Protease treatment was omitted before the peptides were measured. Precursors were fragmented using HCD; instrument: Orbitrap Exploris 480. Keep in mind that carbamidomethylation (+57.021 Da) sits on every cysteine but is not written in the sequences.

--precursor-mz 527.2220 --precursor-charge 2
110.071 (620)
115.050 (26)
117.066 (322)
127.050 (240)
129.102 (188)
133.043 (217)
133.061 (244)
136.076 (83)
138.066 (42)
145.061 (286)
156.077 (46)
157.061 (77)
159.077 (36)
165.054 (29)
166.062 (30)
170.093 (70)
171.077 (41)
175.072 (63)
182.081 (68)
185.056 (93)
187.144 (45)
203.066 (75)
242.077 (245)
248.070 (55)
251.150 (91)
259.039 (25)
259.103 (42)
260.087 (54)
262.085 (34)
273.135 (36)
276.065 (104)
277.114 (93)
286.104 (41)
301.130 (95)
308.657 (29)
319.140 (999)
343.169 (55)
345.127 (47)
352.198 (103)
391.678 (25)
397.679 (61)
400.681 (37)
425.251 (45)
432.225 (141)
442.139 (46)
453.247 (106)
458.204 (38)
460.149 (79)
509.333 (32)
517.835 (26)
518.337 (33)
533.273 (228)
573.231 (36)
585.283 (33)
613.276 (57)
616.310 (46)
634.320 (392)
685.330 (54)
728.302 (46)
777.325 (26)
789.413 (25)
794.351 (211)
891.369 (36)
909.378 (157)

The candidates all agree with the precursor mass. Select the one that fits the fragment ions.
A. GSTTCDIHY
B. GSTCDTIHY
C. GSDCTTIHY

Selected: C, GSDCTTIHY. Matching b and y ions: 5 for A, 6 for B and 10 for C.

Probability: 0.99
Peak annotations: imm(H) = 110.07, a2 = 117.07, b2-H2O = 127.05, imm(C(cam)) = 133.04, imm(Y) = 136.08, b2 = 145.06, internal-SD-CO = 175.07, y1 = 182.08, internal-SD-H2O = 185.06, internal-SD = 203.07, b3-H2O = 242.08, internal-DC-CO = 248.07, internal-IH = 251.15, b3 = 260.09, internal-CT = 262.09, internal-DC = 276.07, y2-H2O = 301.13, y5-H2O++ = 308.66, y2 = 319.14, internal-TIH = 352.20, y6++ = 397.68, y3 = 432.23, internal-TTIH = 453.25, y4 = 533.27, y5-H2O = 616.31, y5 = 634.32, y6 = 794.35, y7-H2O = 891.37, y7 = 909.38